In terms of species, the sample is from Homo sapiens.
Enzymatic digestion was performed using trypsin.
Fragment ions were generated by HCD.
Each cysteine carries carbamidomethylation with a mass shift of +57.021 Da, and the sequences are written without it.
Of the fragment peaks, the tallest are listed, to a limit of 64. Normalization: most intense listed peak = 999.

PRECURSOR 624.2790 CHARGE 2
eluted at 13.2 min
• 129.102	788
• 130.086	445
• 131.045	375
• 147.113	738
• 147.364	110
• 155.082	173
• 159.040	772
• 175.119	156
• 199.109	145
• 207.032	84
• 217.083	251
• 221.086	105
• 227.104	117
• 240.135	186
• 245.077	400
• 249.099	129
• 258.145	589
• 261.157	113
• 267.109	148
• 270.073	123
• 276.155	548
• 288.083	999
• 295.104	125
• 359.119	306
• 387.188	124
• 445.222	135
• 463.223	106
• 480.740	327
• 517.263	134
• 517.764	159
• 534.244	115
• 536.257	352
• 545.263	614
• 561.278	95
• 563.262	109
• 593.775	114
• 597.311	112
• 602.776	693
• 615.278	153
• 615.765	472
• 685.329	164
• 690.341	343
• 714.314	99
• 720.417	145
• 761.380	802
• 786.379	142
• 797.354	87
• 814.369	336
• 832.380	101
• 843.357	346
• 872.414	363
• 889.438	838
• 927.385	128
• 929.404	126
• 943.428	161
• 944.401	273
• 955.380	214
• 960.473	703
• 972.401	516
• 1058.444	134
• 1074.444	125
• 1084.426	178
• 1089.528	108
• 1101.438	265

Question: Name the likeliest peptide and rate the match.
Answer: [Carbamyl]-DEAQAREEEK
Confidence in the match: near certain, 99%

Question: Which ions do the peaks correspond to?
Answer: y1-18 129.10, y1-17 130.09, a1 131.05, y1 147.11, b1 159.04, y2-18 258.15, b2-18 270.07, y2 276.16, b2 288.08, b3 359.12, y3-18 387.19, y7^2+ 445.22, y8^2+ 480.74, y4 534.24, y9-18^2+ 536.26, y9^2+ 545.26, prec-18^2+ 615.28, prec-17^2+ 615.77, y5 690.34, b6 714.31, y6 761.38, b7 843.36, y7-17 872.41, y7 889.44, a8 944.40, b8-17 955.38, y8 960.47, b8 972.40, b9-17 1084.43, y9 1089.53, b9 1101.44

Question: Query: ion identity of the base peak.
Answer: m/z 288.083 is identified as b2, representing the first 2 residues (DE), charge 1+.

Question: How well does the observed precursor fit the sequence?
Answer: Since the calculated m/z is 624.2786, the error works out to +0.7 ppm.

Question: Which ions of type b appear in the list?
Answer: b1, b2, b3, b6, b7, b8 and b9.